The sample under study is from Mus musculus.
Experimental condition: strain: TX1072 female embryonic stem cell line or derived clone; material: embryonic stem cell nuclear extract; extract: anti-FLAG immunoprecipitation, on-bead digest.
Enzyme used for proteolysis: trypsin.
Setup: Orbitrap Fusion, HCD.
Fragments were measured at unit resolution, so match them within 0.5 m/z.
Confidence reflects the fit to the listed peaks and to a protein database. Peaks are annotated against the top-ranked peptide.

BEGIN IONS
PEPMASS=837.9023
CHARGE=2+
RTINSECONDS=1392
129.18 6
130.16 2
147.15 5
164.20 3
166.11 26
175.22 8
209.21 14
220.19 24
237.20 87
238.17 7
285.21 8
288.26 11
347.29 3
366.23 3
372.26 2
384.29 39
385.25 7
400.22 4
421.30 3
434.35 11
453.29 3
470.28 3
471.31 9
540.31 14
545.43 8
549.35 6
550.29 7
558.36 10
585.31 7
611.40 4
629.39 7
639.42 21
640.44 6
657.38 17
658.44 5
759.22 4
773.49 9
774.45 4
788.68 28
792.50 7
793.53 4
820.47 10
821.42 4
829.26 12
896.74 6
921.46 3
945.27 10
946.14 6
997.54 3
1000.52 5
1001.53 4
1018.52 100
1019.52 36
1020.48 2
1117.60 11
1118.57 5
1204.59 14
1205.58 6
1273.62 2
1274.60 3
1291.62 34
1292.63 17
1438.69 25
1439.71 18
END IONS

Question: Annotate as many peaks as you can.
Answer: 1018.52 y9; 237.20 b2; 384.29 b3; 1019.52 y9 isotope; 1291.62 y12; 788.68 y14^2+; 1438.69 y13; 220.19 b2-NH3; 639.42 b6-H2O; 1439.71 y13 isotope; 657.38 b6; 1292.63 y12 isotope; 540.31 b5-H2O; 1204.59 y11; 209.21 a2; 829.26 p-H2O^2+; 1117.60 y10; 434.35 y4; 558.36 b5; 471.31 b4; 792.50 y7; 385.25 b3 isotope; 629.39 a6; 550.29 y10-H2O^2+; 640.44 b6-H2O isotope; 1205.58 y11 isotope; 549.35 y5; 129.18 y1-H2O; 658.44 b6 isotope; 1000.52 y9-H2O; 1118.57 y10 isotope; 147.15 y1; 793.53 y7 isotope; 921.46 y8; 347.29 y3; 997.54 b9; 453.29 b4-H2O; 1274.60 y12-NH3; 366.23 b3-H2O; 1273.62 y12-H2O

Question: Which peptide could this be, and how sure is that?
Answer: VHFSSVPENEDSSLK
Confidence: 0.99

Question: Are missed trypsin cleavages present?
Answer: Zero.

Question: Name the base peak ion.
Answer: m/z 1018.52: y9, the last 9 residues (PENEDSSLK), charge 1+.

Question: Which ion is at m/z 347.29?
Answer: It is y3 at m/z 347.29: the last 3 residues (SLK), charge 1+.